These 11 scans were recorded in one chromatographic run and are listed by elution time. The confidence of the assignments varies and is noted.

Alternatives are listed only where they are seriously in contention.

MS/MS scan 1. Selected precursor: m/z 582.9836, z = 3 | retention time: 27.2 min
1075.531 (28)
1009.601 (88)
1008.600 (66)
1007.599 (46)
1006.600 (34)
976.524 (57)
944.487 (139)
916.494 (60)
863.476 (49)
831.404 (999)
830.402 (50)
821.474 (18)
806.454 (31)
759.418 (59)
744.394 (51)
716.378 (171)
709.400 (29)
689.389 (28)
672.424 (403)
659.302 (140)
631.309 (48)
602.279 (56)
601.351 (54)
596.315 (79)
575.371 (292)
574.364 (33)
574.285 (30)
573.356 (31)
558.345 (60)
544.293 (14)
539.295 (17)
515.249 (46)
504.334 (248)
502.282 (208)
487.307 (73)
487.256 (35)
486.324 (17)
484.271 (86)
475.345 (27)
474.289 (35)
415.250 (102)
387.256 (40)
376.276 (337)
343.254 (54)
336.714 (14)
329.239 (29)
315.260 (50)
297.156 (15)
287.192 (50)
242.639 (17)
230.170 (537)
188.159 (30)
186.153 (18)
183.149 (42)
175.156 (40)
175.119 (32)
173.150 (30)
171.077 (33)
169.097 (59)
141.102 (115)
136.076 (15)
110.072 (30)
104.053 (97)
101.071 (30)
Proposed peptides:
* [+229.1629]-GQSVDDLMPAQK[+229.1629] (99%)
Formula: C69[13C]8H129N17[15N]2O24S; Calculated monoisotopic mass: 1745.9388 Da; Protein's organism: Danio rerio
Peak assignments: immonium Q (101.07) | immonium M (104.05) | internal PA-CO (141.10) | internal PA (169.10) | tag ion (230.17) | b1 (287.19) | internal PAQ (297.16) | y4++ (336.71) | y1 (376.28) | a2 (387.26) | b2 (415.25) | a3 (474.29) | b3-H2O (484.27) | y2-H2O (486.32) | y2-NH3 (487.31) | b3 (502.28) | y2 (504.33) | y3-NH3 (558.35) | a4 (573.36) | y3 (575.37) | b4 (601.35) | y4 (672.42) | b5 (716.38) | b6 (831.40) | a7 (916.49) | b7 (944.49) | b8 (1075.53)

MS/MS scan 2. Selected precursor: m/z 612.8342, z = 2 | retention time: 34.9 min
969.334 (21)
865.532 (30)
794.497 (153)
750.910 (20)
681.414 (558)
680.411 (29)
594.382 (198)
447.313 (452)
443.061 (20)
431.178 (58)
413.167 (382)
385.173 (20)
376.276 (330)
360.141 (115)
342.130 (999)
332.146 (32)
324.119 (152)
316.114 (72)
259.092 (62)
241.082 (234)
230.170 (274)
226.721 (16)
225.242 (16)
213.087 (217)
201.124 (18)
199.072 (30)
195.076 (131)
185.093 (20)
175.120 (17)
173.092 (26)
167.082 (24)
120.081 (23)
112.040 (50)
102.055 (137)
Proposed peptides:
* [+42.0106]-SETAISFAK[+229.1629] (99%)
Formula: C52[13C]4H90N11[15N]O18; Calculated monoisotopic mass: 1223.6601 Da; Protein's organism: Danio rerio
Peak assignments: a1 (102.06) | immonium F (120.08) | internal TA (173.09) | internal IS (201.12) | tag ion (230.17) | b2-H2O (241.08) | b2 (259.09) | a3 (332.15) | b3-H2O (342.13) | b3 (360.14) | y1 (376.28) | b4-H2O (413.17) | b4 (431.18) | y2 (447.31) | y3 (594.38) | y4 (681.41) | y5 (794.50) | y6 (865.53)

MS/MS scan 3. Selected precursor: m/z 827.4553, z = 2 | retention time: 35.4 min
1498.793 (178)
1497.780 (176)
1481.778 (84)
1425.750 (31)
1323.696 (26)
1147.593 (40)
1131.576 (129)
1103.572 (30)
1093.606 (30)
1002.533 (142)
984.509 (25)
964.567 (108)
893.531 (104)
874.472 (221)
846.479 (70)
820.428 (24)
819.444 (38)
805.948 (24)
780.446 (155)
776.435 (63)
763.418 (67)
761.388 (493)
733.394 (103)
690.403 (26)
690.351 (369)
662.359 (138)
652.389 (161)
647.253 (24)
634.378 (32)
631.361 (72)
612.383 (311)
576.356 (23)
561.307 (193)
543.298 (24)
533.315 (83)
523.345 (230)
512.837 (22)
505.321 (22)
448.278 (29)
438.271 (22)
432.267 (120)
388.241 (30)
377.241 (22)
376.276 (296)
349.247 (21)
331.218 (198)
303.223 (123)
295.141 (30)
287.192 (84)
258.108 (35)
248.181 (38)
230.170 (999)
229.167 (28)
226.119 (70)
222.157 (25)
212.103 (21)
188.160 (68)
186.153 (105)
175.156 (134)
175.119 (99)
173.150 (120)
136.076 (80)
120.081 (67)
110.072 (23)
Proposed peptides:
* [+229.1629]-TTEEAIQEFK[+229.1629] (99%)
Formula: C68[13C]8H122N14[15N]2O24; Calculated monoisotopic mass: 1652.9027 Da; Protein's organism: Danio rerio
Peak assignments: immonium F (120.08) | tag ion (230.17) | internal QE (258.11) | a1 (303.22) | b1 (331.22) | y1 (376.28) | b2 (432.27) | y2 (523.35) | a3 (533.32) | b3-H2O (543.30) | b3 (561.31) | y3-H2O (634.38) | y3 (652.39) | y9++ (662.36) | b4 (690.35) | a5 (733.39) | b5 (761.39) | y4-NH3 (763.42) | y4 (780.45) | a6 (846.48) | b6 (874.47) | y5 (893.53) | y6 (964.57) | b7 (1002.53) | y7 (1093.61) | a8 (1103.57) | b8 (1131.58) | y9 (1323.70)

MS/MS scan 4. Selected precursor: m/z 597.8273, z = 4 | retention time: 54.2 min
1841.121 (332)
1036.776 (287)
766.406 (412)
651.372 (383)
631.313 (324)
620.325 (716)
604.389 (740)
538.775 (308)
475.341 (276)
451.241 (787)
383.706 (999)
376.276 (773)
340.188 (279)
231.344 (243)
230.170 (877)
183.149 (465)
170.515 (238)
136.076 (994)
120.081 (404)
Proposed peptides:
* [+229.1629]-AAHEAGYFNAEIAPIEVK[+229.1629] (90%)
Formula: C104[13C]8H172N24[15N]2O31; Calculated monoisotopic mass: 2387.2891 Da; Protein's organism: Danio rerio
Peak assignments: immonium F (120.08) | immonium Y (136.08) | tag ion (230.17) | internal PIE (340.19) | y1 (376.28) | b6++ (383.71) | y2 (475.34) | b8++ (538.78) | y3 (604.39) | b10++ (631.31) | b6 (766.41)

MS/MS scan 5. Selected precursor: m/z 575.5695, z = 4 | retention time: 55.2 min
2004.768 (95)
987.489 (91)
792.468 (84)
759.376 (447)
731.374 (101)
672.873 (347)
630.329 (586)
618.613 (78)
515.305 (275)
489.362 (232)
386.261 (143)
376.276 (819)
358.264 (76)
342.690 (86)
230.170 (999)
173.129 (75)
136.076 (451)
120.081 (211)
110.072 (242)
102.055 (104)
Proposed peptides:
* [+229.1629]-GVEDELDK[+229.1629]YSESLK[+229.1629] (99%)
Formula: C93[13C]12H170N19[15N]3O34; Calculated monoisotopic mass: 2298.2563 Da; Protein's organism: Danio rerio
Peak assignments: immonium E (102.06) | immonium Y (136.08) | tag ion (230.17) | a2 (358.26) | y1 (376.28) | b2 (386.26) | y2 (489.36) | b3 (515.31) | b4 (630.33) | b8++ (672.87) | a5 (731.37) | b5 (759.38) | y5 (792.47) | b7 (987.49)

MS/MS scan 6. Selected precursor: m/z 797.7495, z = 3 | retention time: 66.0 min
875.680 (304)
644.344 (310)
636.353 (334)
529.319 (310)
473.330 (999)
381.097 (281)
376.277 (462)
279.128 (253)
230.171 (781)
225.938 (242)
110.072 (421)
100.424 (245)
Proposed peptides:
* [+229.1629]-IEGDMIVC[+57.0215]AAYSHELPK[+229.1629] (90%)
Formula: C100[13C]8H173N23[15N]2O31S2; Calculated monoisotopic mass: 2390.2380 Da; Protein's organism: Danio rerio
Peak assignments: immonium H (110.07) | tag ion (230.17) | y1 (376.28) | y2 (473.33) | b3 (529.32) | b4 (644.34)

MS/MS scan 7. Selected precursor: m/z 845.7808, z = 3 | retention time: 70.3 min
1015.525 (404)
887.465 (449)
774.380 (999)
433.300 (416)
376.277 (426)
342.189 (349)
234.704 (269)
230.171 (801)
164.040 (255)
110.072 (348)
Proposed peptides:
* [+229.1629]-AQQC[+57.0215]GIQIISLTDAENMGK[+229.1629] (90%)
Formula: C101[13C]8H185N27[15N]2O35S2; Calculated monoisotopic mass: 2534.3238 Da; Protein's organism: Danio rerio
Peak assignments: tag ion (230.17) | y1 (376.28) | y2 (433.30) | b5 (774.38) | b6 (887.47) | b7 (1015.53)

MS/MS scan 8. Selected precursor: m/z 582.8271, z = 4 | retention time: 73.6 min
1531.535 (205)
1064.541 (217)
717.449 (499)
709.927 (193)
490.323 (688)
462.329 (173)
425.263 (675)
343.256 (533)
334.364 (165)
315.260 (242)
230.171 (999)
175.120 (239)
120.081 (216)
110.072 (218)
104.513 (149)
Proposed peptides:
* [+229.1629]-IFIGGLK[+229.1629]DDIEEDHLR (90%)
Formula: C99[13C]8H172N24[15N]2O31; Calculated monoisotopic mass: 2327.2891 Da; Protein's organism: Danio rerio
Peak assignments: immonium H (110.07) | immonium F (120.08) | y1 (175.12) | tag ion (230.17) | a1 (315.26) | b1 (343.26) | y3 (425.26) | a2 (462.33) | b2 (490.32) | b5 (717.45)

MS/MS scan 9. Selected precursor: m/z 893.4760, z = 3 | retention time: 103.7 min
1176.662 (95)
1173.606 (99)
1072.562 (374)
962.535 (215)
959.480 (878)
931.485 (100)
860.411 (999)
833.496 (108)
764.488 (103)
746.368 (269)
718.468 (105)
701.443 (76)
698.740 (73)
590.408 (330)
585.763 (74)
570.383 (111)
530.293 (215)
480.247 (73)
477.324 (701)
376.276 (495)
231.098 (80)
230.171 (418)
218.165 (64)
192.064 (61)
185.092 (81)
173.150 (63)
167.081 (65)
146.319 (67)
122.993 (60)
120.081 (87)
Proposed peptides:
* [+229.1629]-WNTDNVLTTEVTLEDQLTK[+229.1629] (99%)
Formula: C112[13C]8H194N26[15N]2O40; Calculated monoisotopic mass: 2677.4216 Da; Protein's organism: Danio rerio
Peak assignments: tag ion (230.17) | internal TE (231.10) | y1 (376.28) | y2 (477.32) | b2 (530.29) | y3 (590.41) | y4-NH3 (701.44) | y4 (718.47) | b4 (746.37) | y5 (833.50) | b5 (860.41) | a6 (931.49) | b6 (959.48) | y6 (962.54) | b7 (1072.56) | b8 (1173.61) | y8 (1176.66)

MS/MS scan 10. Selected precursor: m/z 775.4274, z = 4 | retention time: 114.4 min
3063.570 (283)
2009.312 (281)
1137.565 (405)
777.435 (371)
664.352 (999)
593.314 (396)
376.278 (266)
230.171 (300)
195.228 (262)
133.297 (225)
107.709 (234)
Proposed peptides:
* [+229.1629]-AYEAISGTDILDAIDK[+229.1629]ETSGTLK[+229.1629] (60%)
Peak assignments: tag ion (230.17) | y1 (376.28) | b3 (593.31) | b4 (664.35) | b5 (777.44) | b9 (1137.57)

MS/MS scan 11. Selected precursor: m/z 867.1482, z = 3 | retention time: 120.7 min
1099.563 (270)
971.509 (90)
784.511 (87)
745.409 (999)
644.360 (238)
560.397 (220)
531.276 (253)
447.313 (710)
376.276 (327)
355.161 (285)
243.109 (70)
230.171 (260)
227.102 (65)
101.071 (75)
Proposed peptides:
* [+229.1629]-WDLTPEQINQLTEELIAK[+229.1629] (90%)
Formula: C112[13C]8H193N25[15N]2O36; Calculated monoisotopic mass: 2598.4311 Da; Protein's organism: Danio rerio
Peak assignments: immonium Q (101.07) | internal PE (227.10) | tag ion (230.17) | internal NQ (243.11) | internal PEQ (355.16) | y1 (376.28) | y2 (447.31) | b2 (531.28) | y3 (560.40) | b3 (644.36) | b4 (745.41) | y5-H2O (784.51) | b6 (971.51) | b7 (1099.56)

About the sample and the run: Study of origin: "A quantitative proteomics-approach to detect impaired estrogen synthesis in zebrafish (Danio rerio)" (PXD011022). Biological source: Danio rerio. Sample details: material: testis; time: 21 days exposure. Cleaved with trypsin. Instrument: Q Exactive.